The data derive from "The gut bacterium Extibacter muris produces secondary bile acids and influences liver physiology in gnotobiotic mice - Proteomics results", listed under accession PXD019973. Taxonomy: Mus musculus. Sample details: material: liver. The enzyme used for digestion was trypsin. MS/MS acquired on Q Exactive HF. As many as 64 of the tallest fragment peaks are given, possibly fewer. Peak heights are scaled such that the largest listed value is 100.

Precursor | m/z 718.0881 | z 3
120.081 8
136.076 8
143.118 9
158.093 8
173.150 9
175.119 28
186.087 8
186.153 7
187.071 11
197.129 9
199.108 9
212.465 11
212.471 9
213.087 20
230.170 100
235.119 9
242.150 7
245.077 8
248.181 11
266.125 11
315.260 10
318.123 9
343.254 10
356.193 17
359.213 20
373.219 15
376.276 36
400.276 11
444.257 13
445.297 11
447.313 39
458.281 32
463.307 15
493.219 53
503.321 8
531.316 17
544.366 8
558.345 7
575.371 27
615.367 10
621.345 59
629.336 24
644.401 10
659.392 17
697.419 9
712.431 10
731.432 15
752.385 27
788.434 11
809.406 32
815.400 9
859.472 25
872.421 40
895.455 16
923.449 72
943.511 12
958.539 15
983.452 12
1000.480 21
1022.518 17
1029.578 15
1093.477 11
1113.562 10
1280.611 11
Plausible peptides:
- SK[+229.1629]VDEAVAVLQAHQAK[+229.1629] (high)
Mods: a TMT 6/10/11-plex tag on K2 and a TMT 6/10/11-plex tag on K16
Elemental formula: C89[13C]8H164N24[15N]2O28
Calculated monoisotopic mass: 2151.2417 Da
Precursor mass error: +0.3 ppm
Share of listed intensity explained: 28%
Bond coverage: 11 of 15
Organism: Mus musculus
Peaks accounted for: 230.170 (tag ion), 376.276 (y1), 445.297 (b2), 447.313 (y2), 544.366 (b3), 558.345 (y3-NH3), 575.371 (y3), 659.392 (b4), 712.431 (y4), 788.434 (b5), 859.472 (b6), 958.539 (b7), 1029.578 (b8)